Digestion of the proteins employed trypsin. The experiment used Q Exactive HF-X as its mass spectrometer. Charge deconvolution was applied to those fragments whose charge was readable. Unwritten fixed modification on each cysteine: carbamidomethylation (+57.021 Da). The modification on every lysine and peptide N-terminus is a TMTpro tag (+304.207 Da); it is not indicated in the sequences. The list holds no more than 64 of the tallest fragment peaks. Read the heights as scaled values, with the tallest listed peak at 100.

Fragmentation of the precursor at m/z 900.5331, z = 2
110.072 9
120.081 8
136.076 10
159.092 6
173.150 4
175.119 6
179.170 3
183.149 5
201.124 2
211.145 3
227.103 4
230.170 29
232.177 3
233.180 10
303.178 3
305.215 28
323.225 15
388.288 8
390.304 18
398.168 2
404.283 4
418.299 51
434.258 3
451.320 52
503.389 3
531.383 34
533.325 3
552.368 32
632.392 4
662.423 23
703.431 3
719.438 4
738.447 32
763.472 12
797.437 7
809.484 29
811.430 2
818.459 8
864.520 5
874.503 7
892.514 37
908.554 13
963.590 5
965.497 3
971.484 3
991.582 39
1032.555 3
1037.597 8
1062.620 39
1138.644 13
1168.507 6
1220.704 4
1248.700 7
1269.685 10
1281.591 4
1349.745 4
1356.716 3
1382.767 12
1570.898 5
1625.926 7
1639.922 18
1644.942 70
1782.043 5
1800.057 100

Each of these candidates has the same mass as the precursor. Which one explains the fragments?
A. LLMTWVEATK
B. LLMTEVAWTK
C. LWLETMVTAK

The answer is B.

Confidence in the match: very high
Interpreted peaks: 159.092: imm(W) | 305.215: cleaved tag | 390.304: a1+ | 418.299: b1+ | 451.320: y1+ | 503.389: a2+ | 531.383: b2+ | 552.368: y2+ | 662.423: b3+ | 738.447: y3+ | 763.472: b4+ | 809.484: y4+ | 864.520: a5+ | 874.503: b5-H2O+ | 892.514: b5+ | 908.554: y5+ | 963.590: a6+ | 991.582: b6+ | 1037.597: y6+ | 1062.620: b7+ | 1138.644: y7+ | 1220.704: a8+ | 1248.700: b8+ | 1269.685: y8+ | 1349.745: b9+ | 1382.767: y9+ | 1800.057: p+